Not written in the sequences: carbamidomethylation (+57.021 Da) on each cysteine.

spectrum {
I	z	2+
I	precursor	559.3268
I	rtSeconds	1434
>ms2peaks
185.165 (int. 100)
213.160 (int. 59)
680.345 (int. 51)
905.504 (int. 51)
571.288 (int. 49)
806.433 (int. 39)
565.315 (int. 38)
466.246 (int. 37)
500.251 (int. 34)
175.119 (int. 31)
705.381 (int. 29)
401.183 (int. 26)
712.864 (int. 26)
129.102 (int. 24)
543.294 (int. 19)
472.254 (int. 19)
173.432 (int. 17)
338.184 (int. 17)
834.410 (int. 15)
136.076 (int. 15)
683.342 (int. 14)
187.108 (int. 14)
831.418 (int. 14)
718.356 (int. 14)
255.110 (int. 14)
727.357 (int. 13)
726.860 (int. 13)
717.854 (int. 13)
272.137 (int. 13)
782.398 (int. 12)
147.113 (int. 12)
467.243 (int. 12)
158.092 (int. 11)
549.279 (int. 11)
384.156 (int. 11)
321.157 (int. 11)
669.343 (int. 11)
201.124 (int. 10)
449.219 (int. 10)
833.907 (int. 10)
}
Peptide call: VIVTSTADAIK
Estimated confidence: probable, 90%
Other contenders: none in contention
Molecular formula: C49H88N12O17
Error: +0.0 ppm
Matched intensity: 33%
Source protein: Phosphoenolpyruvate-dependent sugar phosphotransferase system, EIIA 2 (fruA, D5RB98)
Organism: Fusobacterium nucleatum
Order not fixed by the main ion series: V1-I2, S5-I10
Annotation:
y(1)-18 129.102
y(1) 147.113
a(2) 185.165
b(2) 213.160
y(7) 705.381
y(8) 806.433
y(9) 905.504

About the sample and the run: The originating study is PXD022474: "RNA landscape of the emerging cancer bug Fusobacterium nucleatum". The sample was obtained from Fusobacterium nucleatum subsp. nucleatum ATCC 23726. Conditions of this sample: strain: ATCC 23726. Digested with trypsin. Instrument = Orbitrap Fusion; fragmentation = HCD.